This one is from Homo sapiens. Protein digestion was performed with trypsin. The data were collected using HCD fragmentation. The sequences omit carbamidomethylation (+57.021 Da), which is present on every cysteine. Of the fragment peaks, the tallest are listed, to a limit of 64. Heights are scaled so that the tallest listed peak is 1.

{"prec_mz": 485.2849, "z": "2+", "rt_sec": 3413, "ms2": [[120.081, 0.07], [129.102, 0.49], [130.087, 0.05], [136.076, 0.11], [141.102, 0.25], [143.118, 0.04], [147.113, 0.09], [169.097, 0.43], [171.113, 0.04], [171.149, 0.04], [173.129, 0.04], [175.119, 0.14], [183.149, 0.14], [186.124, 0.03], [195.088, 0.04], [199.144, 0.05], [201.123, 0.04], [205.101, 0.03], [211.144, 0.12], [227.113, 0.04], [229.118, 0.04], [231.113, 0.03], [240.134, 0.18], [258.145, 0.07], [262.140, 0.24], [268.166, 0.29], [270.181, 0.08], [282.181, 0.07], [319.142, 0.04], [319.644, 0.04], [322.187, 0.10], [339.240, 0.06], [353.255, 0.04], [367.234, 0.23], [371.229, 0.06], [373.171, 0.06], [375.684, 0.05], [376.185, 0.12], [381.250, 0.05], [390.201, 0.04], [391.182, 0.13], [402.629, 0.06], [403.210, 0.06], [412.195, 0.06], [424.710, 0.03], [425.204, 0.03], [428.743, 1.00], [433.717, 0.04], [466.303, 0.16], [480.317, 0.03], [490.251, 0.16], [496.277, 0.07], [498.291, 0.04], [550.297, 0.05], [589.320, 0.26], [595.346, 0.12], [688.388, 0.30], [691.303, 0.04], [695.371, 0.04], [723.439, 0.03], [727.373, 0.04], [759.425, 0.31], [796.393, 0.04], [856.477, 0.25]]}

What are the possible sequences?
IPAVVVEKD (0.99)

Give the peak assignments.
  262.140 y2
  391.182 y3
  490.251 y4
  589.320 y5
  688.388 y6
  759.425 y7
  856.477 y8
  428.743 y8^2
  211.144 b2
  282.181 b3
  381.250 b4
  480.317 b5
  373.171 y3-H2O
  183.149 a2
  353.255 a4
  141.102 internal-PA-CO
  143.118 internal-AV-CO
  169.097 internal-PA
  171.113 internal-AV
  171.149 internal-VV-CO
  199.144 internal-VV
  201.123 internal-VE-CO
  229.118 internal-VE
  240.134 internal-EK-H2O
  258.145 internal-EK
  268.166 internal-PAV
  270.181 internal-AVV
  367.234 internal-PAVV
  466.303 internal-PAVVV
  595.346 internal-PAVVVE

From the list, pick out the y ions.
y2, y3, y4, y5, y6, y7 and y8.